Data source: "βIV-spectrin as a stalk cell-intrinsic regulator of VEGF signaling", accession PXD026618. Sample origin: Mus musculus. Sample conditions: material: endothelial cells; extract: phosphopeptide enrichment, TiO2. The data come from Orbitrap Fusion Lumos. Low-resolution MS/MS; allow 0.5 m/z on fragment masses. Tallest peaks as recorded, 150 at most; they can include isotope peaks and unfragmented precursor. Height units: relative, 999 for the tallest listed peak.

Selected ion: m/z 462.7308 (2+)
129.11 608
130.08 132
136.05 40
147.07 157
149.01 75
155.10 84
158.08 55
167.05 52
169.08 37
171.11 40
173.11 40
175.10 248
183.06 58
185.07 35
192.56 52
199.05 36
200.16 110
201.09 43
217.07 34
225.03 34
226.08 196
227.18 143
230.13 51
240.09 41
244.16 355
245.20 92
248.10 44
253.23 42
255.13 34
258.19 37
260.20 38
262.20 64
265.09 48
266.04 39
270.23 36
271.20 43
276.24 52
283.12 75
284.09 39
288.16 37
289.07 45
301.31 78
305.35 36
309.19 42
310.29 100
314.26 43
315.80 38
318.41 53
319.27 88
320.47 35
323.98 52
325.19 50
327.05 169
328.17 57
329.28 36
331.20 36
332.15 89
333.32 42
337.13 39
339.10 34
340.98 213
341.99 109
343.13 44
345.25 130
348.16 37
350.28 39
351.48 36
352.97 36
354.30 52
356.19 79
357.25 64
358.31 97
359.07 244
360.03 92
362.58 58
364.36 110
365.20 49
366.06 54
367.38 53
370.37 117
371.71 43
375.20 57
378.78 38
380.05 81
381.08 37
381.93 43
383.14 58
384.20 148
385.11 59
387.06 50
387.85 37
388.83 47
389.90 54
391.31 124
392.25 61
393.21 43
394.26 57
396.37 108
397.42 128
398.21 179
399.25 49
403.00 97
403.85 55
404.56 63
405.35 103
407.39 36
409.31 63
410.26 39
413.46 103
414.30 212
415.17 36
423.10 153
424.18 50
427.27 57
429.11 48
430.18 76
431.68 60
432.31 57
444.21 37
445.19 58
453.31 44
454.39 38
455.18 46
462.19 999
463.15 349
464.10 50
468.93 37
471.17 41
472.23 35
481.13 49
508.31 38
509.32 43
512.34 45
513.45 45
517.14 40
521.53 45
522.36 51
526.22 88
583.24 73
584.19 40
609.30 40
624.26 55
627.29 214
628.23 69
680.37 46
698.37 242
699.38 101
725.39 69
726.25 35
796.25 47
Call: KATGAAT[+79.9663]PK (85%); or KAT[+79.9663]GAATPK (15%)
These differ only in where the modification sits.
Chemical formula: C36H66N11O15P | Mass error: -0.8 ppm | Share of listed intensity explained: 26% | Bonds covered: 5 of 8 | Neutral mass: 923.447 Da
Interpreted peaks (first sequence):
  147.07 y1
  244.16 y2
  624.26 y6
  725.39 y7
  200.16 b2
  301.31 b3
  358.31 b4
  129.11 y1-H2O
  226.08 y2-H2O
  398.21 y4-H3PO4
  526.22 y6-H3PO4
  627.29 y7-H3PO4
  698.37 y8-H3PO4
  183.06 b2-NH3
  283.12 b3-H2O
  583.24 b7-H3PO4
  680.37 b8-H3PO4
  340.98 b8-H3PO4²⁺
  399.25 y4-H3PO4 M+1
  628.23 y7-H3PO4 M+1
  699.38 y8-H3PO4 M+1
  726.25 y7 M+1